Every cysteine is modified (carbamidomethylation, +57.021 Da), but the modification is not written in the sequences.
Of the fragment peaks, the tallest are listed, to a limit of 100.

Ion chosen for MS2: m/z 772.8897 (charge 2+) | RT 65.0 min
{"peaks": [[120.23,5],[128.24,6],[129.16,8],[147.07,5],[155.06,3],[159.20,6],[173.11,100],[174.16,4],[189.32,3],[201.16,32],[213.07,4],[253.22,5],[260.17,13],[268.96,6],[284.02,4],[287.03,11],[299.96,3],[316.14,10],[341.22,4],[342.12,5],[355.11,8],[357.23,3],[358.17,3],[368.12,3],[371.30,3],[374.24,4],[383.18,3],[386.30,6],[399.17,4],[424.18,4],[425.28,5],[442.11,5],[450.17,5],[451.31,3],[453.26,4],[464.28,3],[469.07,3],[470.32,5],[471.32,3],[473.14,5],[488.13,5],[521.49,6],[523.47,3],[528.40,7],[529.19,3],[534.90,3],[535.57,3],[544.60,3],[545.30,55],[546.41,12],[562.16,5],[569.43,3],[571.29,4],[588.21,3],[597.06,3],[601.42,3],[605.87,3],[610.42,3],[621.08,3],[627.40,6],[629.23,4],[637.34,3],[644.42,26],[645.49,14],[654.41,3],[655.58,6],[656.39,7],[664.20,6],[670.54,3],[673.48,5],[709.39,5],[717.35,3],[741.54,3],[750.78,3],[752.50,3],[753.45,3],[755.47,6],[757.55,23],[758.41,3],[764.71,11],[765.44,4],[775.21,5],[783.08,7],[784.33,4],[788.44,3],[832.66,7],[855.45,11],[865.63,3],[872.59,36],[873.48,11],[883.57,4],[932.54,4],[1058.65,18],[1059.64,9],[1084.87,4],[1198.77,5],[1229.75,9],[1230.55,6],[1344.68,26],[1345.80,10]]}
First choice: TVDGNWDLVGNNLK
Confidence in the match: 0.99
Elemental formula: C67H105N19O23
Bonds covered: 10 of 13
Source protein: Catalase (katA, A0A1S1NVM4)
Position in protein: 124-137
Residues whose order the peaks leave open: T1-V2, G4-N5, G10-N11
Identified fragments: 147.07 is y1+, 260.17 is y2+, 374.24 is y3+, 545.30 is y5+, 644.42 is y6+, 757.55 is y7+, 872.59 is y8+, 1058.65 is y9+, 1229.75 is y11+, 1344.68 is y12+, 201.16 is b2+, 316.14 is b3+, 788.44 is b7+, 129.16 is y1-H2O+, 357.23 is y3-NH3+, 528.40 is y5-NH3+, 627.40 is y6-NH3+, 855.45 is y8-NH3+, 355.11 is b4-H2O+, 656.39 is b6-NH3+, 173.11 is a2+, 764.71 is precursor-NH3++, 159.20 is W immonium, 546.41 is y5+ iso1, 645.49 is y6+ iso1, 758.41 is y7+ iso1, 873.48 is y8+ iso1, 1059.64 is y9+ iso1, 1345.80 is y12+ iso1

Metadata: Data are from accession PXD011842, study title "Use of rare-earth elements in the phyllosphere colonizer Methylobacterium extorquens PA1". Taxonomy: Methylorubrum extorquens PA1. The study examines how rare-earth elements such as La3+ regulate methanol dehydrogenases and other proteins in the phyllosphere bacterium Methylobacterium extorquens PA1. Proteomes of bacteria recovered from Arabidopsis thaliana leaves (in planta) were compared with those of bacteria grown on plates, and La3+-regulated proteins were identified in defined media. Experimental condition: strain: PA1; material: bacterial cells. Cleaved with trypsin. How were the spectra acquired? On Orbitrap Fusion, using HCD. MS2 resolution: low (0.5 m/z tolerance).